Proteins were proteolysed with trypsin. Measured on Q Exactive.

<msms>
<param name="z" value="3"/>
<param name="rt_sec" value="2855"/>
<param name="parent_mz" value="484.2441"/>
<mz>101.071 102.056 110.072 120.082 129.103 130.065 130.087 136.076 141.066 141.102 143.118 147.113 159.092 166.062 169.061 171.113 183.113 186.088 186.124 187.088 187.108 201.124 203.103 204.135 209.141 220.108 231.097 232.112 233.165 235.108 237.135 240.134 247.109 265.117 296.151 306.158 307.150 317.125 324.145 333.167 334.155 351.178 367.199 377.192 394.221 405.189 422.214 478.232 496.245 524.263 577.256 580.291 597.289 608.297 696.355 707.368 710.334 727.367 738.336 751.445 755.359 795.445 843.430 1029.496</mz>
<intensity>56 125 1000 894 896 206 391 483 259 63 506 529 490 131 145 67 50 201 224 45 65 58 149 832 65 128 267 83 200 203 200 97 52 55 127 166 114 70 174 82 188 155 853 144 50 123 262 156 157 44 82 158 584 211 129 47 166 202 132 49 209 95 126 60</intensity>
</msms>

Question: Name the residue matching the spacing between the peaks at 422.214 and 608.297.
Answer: It works out to 186.083, which fits tryptophan (W) (residue mass 186.079).

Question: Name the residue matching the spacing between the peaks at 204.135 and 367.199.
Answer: Taking the difference yields 163.064, in agreement with tyrosine (Y), residue mass 163.063.

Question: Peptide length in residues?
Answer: Number of residues: 12.

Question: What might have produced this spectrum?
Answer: ANVHWFVTEYGK 0.99

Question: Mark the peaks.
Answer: y1 +K (147.113) | y2 +G (204.135) | y3 +Y (367.199) | y4 +E (496.245) | y5 +T (597.289) | y6 +V (696.355) | y7 +F (843.430) | y8 +W (1029.496) | b2 +AN (186.088) | b4 +VH (422.214) | b5 +W (608.297) | b6 +F (755.359) | y1-H2O (129.103) | y1-NH3 (130.087) | y2-H2O (186.124) | y2-NH3 (187.108) | b2-NH3 (169.061) | b4-NH3 (405.189) | b6-NH3 (738.336) | a4 (394.221) | a6 (727.367) | p-H2O^3 (478.232) | internal VT-H2O (183.113) | internal VT (201.124) | internal TE-CO (203.103) | internal VH-CO (209.141) | internal TE (231.097) | internal VH (237.135) | internal HW-CO (296.151) | internal HW (324.145) | internal WF (334.155) | internal NVH (351.178) | E immonium (102.056) | H immonium (110.072) | F immonium (120.082) | Y immonium (136.076) | W immonium (159.092)

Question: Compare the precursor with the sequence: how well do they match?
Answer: Calc. m/z 484.2420, error +4.4 ppm.

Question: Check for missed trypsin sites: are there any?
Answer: The peptide contains none.

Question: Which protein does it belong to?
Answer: Butyryl-CoA:acetate CoA-transferase (cat, A0A0B7GYD7, Treponema phagedenis), residues 393 to 404 (other genes whose proteins hold it: 1).